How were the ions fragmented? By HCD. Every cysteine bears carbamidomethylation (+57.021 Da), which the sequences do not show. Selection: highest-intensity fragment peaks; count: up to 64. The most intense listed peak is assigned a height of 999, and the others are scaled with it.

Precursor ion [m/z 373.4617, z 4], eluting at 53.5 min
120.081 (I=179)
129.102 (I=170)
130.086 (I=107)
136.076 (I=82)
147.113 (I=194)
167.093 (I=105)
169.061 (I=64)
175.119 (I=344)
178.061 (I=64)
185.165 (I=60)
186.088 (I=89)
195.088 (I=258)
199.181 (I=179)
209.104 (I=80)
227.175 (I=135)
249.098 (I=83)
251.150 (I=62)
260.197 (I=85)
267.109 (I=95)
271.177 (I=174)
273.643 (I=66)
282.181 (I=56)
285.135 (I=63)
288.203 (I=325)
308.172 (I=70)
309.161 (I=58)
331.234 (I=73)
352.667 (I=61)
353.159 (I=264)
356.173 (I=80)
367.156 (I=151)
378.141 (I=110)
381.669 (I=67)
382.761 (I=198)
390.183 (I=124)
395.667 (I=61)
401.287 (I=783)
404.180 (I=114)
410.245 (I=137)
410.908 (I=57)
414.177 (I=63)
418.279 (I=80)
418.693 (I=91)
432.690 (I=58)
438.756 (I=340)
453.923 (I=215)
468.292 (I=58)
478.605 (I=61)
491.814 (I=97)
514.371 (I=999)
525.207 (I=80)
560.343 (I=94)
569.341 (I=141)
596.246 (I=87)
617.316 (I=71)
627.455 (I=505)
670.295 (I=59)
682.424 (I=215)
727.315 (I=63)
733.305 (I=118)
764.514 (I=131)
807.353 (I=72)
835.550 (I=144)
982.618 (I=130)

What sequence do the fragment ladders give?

Precursor at m/z 373.4617 and 4+, hence neutral mass 1489.818 Da.

y series from the C-terminal end, starting value H2O + H+ (19.018):
y1 175.119: +156.101 = R
y2 288.203: +113.084 = L/I
y3 401.287: +113.084 = L/I
y4 514.371: +113.084 = L/I
y5 627.455: +113.084 = L/I
y6 764.514: +137.059 = H
y7 835.550: +71.036 = A
y8 982.618: +147.068 = F
Between the last y ion and the whole peptide (MH+): 508.21 = a stretch of undetermined residues

Sequence with mass gaps: {508.21}FAHLLLLR. Any L could be I.

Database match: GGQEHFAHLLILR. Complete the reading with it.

Gap 508.21 -> GGQEH (508.203)
The peptide's calculated mass is 1489.815 Da.

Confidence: 99%
Peaks accounted for:
- 120.081: imm. F
- 175.119: y1
- 186.088: int. GQ
- 199.181: int. LL-CO
- 209.104: int. AH
- 227.175: int. LL
- 249.098: int. EH-H2O
- 251.150: int. HL
- 267.109: int. EH
- 271.177: y2-NH3
- 285.135: int. HF
- 288.203: y2
- 356.173: int. HFA
- 382.761: y6²⁺
- 401.287: y3
- 414.177: int. EHF
- 418.279: y7²⁺
- 432.690: b8²⁺
- 478.605: y12³⁺
- 491.814: y8²⁺
- 514.371: y4
- 560.343: y9²⁺
- 627.455: y5
- 727.315: b7
- 764.514: y6
- 835.550: y7
- 982.618: y8